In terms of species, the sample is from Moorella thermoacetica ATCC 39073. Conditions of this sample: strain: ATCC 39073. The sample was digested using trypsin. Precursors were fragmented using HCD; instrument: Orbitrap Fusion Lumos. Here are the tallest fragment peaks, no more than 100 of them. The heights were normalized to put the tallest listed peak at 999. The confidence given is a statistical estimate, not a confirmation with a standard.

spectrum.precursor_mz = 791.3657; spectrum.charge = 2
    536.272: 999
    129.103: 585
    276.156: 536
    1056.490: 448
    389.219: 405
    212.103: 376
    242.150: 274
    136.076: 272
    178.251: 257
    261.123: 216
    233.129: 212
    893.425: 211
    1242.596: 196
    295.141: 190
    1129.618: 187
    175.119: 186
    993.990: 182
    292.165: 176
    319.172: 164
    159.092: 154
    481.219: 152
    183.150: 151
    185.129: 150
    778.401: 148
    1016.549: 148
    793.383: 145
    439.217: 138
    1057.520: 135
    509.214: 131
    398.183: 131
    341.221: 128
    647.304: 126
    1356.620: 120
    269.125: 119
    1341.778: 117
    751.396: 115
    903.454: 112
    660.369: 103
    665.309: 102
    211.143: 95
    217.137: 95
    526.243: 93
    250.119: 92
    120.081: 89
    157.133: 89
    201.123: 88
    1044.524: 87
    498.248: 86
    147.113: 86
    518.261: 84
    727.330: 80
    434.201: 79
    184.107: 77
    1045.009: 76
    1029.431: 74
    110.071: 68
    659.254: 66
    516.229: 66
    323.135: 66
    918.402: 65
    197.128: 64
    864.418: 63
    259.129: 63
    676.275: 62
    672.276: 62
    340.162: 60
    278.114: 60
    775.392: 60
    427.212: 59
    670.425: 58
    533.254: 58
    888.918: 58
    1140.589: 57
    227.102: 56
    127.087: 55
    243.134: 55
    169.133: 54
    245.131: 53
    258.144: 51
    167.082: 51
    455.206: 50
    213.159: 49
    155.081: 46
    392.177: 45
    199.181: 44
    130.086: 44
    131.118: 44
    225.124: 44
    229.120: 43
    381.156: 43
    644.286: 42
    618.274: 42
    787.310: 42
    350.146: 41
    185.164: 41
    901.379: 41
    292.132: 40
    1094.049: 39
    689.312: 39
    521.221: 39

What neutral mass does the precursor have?
1580.717 Da, found by subtracting 1.00728 from the m/z and multiplying the difference by 2.

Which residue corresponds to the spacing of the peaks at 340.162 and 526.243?
The gap is 186.081, which matches tryptophan (W), residue mass 186.079.

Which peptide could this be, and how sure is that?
{"AGPNWYDLEPYKE": "99%"}

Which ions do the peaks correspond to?
imm(Y) (136.076), imm(W) (159.092), y2-H2O (258.144), y2-NH3 (259.129), int. GPN (269.125), y2 (276.156), b4-NH3 (323.135), b4 (340.162), int. PYK (389.219), int. PNW (398.183), y3 (439.217), int. GPNW (455.206), a5 (498.248), b5-NH3 (509.214), y4-H2O (518.261), int. YDLE (521.221), b5 (526.243), y4 (536.272), y5-H2O (647.304), y5 (665.309), b6-NH3 (672.276), int. PNWYD (676.275), b6 (689.312), y11++ (727.330), y6 (778.401), b7-NH3 (787.310), y7 (893.425), b9-NH3 (1029.431), y8 (1056.490), y10 (1356.620)
Looks chimeric with: LQVILLQDGEVVTR (2+, m/z 791.96): y1 (175.119), b2 (242.150), b3 (341.221), y6 (660.369), y7 (775.392), y8 (903.454), y10 (1129.618), y12 (1341.778)